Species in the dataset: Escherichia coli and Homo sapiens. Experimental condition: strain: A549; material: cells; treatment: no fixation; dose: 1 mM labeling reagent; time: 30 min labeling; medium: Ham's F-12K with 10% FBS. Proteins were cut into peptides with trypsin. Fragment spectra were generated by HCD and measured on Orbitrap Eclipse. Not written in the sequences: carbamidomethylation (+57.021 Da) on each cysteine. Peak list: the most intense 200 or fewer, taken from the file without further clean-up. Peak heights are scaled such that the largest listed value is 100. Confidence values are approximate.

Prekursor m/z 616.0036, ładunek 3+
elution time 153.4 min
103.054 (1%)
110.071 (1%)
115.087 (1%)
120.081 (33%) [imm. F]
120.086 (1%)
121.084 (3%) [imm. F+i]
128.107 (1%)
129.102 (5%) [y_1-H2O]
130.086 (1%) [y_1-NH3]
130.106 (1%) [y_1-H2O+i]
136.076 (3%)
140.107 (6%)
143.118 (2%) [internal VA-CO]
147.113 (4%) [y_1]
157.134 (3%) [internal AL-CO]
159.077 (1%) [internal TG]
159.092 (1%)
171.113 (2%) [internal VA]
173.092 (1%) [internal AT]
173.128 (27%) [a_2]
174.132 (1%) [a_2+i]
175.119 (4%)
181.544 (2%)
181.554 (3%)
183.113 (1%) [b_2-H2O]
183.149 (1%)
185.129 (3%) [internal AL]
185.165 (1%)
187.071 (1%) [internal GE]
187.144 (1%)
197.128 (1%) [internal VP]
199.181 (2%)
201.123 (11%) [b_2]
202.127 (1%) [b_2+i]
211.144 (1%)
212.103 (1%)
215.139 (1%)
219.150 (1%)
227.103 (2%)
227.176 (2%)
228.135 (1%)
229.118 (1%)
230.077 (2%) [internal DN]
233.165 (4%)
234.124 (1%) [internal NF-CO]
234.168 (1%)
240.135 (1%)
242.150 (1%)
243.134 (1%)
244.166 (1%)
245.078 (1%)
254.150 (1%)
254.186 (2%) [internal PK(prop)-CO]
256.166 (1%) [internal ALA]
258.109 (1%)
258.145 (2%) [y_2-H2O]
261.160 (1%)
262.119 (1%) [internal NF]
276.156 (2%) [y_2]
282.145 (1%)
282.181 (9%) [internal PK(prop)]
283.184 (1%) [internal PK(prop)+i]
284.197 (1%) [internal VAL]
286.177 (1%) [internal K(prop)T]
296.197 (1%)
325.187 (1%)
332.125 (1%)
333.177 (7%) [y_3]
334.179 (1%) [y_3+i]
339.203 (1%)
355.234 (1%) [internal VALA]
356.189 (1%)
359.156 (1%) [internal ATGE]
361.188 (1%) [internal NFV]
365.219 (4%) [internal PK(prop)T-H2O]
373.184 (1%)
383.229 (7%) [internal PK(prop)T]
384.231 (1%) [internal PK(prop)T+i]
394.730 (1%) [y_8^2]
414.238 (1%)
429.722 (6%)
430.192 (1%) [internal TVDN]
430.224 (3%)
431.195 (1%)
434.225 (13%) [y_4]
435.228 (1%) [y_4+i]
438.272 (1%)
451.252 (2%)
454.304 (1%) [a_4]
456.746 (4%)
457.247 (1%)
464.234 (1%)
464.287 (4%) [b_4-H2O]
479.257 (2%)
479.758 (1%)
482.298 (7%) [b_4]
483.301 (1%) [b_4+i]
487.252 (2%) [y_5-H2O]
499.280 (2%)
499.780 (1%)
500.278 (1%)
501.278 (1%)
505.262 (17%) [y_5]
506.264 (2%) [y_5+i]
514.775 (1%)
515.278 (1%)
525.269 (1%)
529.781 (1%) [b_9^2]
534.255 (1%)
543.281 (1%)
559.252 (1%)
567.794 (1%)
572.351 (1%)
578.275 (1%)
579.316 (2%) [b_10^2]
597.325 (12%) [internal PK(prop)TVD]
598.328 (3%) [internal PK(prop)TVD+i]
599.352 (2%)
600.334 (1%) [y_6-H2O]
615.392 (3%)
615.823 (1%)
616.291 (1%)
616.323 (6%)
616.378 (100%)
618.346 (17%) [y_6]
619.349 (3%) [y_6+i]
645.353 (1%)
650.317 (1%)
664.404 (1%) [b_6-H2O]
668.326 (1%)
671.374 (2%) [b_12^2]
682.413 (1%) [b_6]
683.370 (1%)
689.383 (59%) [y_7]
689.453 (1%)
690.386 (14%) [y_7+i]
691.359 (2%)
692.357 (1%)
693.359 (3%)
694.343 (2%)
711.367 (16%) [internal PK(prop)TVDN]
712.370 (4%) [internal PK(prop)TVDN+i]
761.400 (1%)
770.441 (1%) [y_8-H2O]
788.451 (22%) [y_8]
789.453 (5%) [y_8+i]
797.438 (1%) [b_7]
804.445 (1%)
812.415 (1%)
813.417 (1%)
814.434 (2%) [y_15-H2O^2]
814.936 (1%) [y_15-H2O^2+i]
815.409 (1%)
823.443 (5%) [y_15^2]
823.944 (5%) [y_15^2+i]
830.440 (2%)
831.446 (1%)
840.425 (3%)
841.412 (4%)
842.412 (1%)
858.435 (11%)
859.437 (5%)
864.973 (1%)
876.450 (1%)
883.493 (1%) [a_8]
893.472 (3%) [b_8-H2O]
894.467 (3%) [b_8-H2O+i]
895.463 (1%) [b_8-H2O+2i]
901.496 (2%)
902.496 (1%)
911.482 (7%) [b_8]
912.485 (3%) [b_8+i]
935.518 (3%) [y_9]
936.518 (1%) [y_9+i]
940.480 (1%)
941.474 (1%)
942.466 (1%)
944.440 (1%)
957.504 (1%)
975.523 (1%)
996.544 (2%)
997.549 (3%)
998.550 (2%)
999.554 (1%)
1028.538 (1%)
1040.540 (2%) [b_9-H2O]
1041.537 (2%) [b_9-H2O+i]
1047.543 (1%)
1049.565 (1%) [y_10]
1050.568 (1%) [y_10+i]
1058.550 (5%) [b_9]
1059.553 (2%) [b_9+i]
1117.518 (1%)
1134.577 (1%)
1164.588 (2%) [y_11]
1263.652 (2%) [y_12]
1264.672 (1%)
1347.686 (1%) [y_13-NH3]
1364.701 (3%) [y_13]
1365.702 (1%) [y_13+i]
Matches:
- TVPK(prop)TVDNFVALATGEK, strong, 90%
Modifications: propionylation on K4; Intensity explained: 60%; Neutral mass: 1844.989 Da